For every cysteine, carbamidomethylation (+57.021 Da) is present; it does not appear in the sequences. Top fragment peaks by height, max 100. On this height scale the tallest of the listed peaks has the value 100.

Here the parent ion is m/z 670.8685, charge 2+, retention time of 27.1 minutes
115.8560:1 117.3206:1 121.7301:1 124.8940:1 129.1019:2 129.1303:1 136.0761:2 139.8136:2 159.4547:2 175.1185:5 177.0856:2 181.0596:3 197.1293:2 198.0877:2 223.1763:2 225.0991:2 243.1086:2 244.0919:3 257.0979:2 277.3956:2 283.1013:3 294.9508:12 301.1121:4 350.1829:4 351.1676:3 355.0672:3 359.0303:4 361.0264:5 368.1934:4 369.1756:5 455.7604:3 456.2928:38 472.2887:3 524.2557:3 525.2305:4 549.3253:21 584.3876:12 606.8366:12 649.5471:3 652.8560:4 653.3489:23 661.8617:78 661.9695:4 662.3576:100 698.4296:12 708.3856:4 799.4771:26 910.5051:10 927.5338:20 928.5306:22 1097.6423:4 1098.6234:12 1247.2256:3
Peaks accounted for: 175.1185: y1 | 244.0919: b2 | 283.1013: b3-18 | 301.1121: b3 | 455.7604: y8-17^2 | 456.2928: y4 | 525.2305: b5-17 | 549.3253: y10^2 | 584.3876: y5 | 606.8366: y11^2 | 661.8617: precursor-18^2 | 662.3576: precursor-17^2 | 698.4296: y6 | 799.4771: y7 | 910.5051: y8-17 | 927.5338: y8 | 928.5306: y8 M+1 | 1097.6423: y10
Likeliest peptide: QN[+0.9840]GIQTNKPALR
Match probability: 98%
PTMs: deamidation on N2
Elemental formula: C56H97N19O19
Error: +1.2 ppm
Source protein: Syntaxin-5 (STX5, Q13190)
Species: Homo sapiens
Measured neutral mass: 1339.722 Da
Stretches of unproven order: P9-L11

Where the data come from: Material from Homo sapiens was analysed. The enzyme used for digestion was trypsin. Fragmentation used: HCD.